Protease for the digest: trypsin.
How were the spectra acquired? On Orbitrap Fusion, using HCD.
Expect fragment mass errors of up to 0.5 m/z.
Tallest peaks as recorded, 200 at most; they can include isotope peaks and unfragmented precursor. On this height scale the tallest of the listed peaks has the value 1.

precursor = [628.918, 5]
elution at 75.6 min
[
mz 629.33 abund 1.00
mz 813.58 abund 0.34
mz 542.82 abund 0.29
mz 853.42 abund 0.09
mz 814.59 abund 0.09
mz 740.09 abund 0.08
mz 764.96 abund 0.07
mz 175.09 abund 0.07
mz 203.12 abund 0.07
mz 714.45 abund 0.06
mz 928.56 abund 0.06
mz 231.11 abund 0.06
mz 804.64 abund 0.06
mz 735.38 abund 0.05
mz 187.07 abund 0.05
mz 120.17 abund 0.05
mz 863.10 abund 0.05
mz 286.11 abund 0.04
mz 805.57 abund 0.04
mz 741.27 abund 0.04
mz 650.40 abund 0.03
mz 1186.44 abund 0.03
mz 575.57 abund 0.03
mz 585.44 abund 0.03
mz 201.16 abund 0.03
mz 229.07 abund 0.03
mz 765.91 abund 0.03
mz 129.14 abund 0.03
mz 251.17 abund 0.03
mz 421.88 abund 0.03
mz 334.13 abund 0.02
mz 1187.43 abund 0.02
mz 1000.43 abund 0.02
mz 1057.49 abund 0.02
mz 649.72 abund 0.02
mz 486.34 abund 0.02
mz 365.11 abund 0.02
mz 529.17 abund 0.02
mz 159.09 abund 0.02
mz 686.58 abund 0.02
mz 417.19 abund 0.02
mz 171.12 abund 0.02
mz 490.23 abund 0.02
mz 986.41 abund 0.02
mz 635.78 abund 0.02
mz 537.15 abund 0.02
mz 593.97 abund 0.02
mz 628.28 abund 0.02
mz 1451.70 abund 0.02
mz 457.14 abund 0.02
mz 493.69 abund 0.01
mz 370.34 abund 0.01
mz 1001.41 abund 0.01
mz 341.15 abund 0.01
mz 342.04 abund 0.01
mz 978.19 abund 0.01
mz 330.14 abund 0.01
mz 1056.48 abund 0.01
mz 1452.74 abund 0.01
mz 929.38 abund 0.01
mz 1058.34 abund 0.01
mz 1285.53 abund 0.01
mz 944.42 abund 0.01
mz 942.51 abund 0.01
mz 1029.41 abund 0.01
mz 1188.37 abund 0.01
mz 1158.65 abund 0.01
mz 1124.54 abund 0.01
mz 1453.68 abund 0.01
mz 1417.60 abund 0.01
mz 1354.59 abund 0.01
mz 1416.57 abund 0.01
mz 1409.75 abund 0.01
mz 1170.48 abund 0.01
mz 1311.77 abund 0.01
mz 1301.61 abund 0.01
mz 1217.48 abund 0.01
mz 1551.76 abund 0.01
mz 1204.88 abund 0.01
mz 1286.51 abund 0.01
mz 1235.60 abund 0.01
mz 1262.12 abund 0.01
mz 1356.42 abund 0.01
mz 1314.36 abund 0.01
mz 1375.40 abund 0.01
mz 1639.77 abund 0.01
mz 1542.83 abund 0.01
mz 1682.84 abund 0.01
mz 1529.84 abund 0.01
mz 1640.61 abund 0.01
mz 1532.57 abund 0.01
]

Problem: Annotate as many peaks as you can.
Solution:
  120.17 F immonium
  175.09 y1
  251.17 b2
  365.11 b3
  421.88 y7(2+)
  486.34 y8(2+)
  529.17 b9(2+)
  542.82 y14(3+)
  575.57 y15(3+)
  585.44 y10(2+)
  593.97 b10(2+)
  740.09 b6
  741.27 b6 M+1
  764.96 y13(2+)
  804.64 y14-H2O(2+)
  813.58 y14(2+)
  853.42 b7
  863.10 y15(2+)
  928.56 y16(2+)
  986.41 b17(2+)
  1000.43 b8
  1001.41 b8 M+1
  1029.41 a9
  1057.49 b9
  1058.34 b9 M+1
  1186.44 b10
  1187.43 b10 M+1
  1285.53 b11
  1286.51 b11 M+1

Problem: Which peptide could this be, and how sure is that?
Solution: LHNMEDLFGEVMVPTEEVVEIRGGQRR [confident, 99%]

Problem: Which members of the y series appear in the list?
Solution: y1, y7, y8, y10, y13, y14, y15 and y16.

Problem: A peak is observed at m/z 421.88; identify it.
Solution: The ion at m/z 421.88 is y7(2+), corresponding to the last 7 residues (IRGGQRR), charge 2+.